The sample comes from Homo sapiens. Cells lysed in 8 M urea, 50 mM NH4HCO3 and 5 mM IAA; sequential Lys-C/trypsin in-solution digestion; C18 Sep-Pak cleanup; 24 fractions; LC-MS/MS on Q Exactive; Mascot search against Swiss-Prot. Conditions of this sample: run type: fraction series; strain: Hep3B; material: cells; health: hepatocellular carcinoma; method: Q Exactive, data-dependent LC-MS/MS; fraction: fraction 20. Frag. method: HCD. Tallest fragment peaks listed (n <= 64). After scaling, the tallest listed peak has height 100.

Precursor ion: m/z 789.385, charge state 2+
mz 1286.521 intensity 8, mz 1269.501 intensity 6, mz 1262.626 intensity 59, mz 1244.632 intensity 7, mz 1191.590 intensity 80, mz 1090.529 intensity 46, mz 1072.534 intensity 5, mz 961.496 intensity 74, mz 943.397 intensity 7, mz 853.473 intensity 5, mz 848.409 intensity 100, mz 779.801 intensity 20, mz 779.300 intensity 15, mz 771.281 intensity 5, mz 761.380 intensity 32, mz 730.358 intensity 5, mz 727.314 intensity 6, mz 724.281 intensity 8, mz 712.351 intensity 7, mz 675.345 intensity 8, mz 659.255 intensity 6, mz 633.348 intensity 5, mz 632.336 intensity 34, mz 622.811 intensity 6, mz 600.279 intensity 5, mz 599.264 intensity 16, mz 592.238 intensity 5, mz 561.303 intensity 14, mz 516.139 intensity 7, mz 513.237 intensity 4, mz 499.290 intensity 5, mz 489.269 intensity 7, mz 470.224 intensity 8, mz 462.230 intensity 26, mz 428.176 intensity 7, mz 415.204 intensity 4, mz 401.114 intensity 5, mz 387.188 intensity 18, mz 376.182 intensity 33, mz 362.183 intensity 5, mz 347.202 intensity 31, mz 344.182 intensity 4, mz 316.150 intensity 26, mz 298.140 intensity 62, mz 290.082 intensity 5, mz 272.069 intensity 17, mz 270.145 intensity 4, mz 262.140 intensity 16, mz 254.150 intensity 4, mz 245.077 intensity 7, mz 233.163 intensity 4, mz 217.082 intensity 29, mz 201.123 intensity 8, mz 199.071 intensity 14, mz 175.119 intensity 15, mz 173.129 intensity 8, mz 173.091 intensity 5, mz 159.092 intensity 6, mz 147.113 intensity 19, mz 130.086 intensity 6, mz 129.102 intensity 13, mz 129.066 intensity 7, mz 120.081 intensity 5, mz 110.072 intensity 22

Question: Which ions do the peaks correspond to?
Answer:
* 175.119 = y1
* 347.202 = y3
* 462.230 = y4
* 561.303 = y5
* 632.336 = y6
* 761.380 = y7
* 848.409 = y8
* 961.496 = y9
* 1090.529 = y10
* 1191.590 = y11
* 1262.626 = y12
* 217.082 = b2
* 316.150 = b3
* 387.188 = b4
* 730.358 = b7
* 1072.534 = y10-H2O
* 622.811 = y12-H2O 2+
* 199.071 = b2-H2O
* 298.140 = b3-H2O
* 470.224 = b5-H2O
* 599.264 = b6-H2O
* 712.351 = b7-H2O
* 173.091 = internal AT
* 173.129 = internal TV-CO
* 201.123 = internal TV
* 344.182 = internal TQ(+0.98)L

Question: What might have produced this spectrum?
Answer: DTVATQ(+0.98)LSEAVDATR - confident, 99%